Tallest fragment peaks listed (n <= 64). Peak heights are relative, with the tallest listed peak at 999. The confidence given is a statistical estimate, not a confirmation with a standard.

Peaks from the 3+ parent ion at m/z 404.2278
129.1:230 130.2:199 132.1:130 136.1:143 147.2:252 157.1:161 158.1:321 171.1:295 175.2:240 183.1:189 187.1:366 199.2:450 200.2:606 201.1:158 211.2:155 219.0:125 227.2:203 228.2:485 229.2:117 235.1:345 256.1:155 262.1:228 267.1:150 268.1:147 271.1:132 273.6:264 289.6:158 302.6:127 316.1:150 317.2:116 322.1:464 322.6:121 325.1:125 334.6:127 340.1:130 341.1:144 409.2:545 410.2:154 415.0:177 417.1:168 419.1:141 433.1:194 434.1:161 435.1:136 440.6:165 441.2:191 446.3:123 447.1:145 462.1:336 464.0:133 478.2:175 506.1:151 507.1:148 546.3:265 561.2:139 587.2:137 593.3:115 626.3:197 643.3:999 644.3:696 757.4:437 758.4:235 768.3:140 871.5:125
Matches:
#1 LLNLNPHSFR (confident)
Formula: C55H87N17O14
Theoretical neutral mass: 1209.6618 Da
Precursor error: -0.2 ppm
Matched intensity: 31%
Bond coverage: 6 of 9
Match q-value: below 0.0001
Protein: magnesium chelatase (Tery_3224, Q10ZI2)
Protein's organism: Trichodesmium erythraeum
Residues whose order the peaks leave open: N3-L4, S8-F9
Fragment assignments: y5 (643.3), y3 (409.2), a2 (199.2), y6 (757.4), y1-NH3 (158.1), y4 (546.3), y4 2+ (273.6), y1 (175.2), y6 13C (758.4), b2 (227.2), y1-H2O (157.1), y3 13C (410.2), b8-H2O (871.5), y5 2+ (322.6)

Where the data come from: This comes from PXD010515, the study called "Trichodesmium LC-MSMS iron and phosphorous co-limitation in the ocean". The sample comes from Trichodesmium erythraeum IMS101. Sample details: strain: IMS101. Proteolysis was carried out with trypsin. MS used: Orbitrap Fusion. The fragment scans are low resolution (about ±0.5 m/z).